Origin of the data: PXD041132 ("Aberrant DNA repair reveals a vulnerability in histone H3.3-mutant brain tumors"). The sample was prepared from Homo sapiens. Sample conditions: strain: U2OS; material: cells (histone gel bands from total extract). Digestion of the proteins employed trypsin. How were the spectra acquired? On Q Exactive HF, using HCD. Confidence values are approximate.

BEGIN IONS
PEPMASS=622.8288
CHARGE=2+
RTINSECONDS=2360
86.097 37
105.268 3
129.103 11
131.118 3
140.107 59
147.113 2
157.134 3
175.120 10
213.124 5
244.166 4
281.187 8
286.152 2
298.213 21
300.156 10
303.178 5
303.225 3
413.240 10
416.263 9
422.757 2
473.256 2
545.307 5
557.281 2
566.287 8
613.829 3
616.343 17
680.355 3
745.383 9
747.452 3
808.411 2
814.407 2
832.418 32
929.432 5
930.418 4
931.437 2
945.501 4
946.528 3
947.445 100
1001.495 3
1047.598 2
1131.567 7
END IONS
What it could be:
1) LK(+56.03)DSEAELQR (fairly confident)
Formula: C52H89N15O20
Bonds covered: 9 of 9
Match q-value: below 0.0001
Protein: Septin-7 (SEPTIN7, Q16181)
Location: 372-381
Organism: Homo sapiens
Precursor neutral mass: 1243.643 Da
Fragment ions: 175.12 (y1) | 303.18 (y2) | 416.26 (y3) | 545.31 (y4) | 616.34 (y5) | 745.38 (y6) | 832.42 (y7) | 947.45 (y8) | 1131.57 (y9) | 566.29 (y9^2) | 298.21 (b2) | 413.24 (b3) | 286.15 (y2-17) | 814.41 (y7-18) | 929.43 (y8-18) | 930.42 (y8-17) | 557.28 (y9-18^2) | 281.19 (b2-17) | 613.83 (precursor-18^2) | 300.16 (int. K(+56.03)D) | 86.10 (imm(L/I))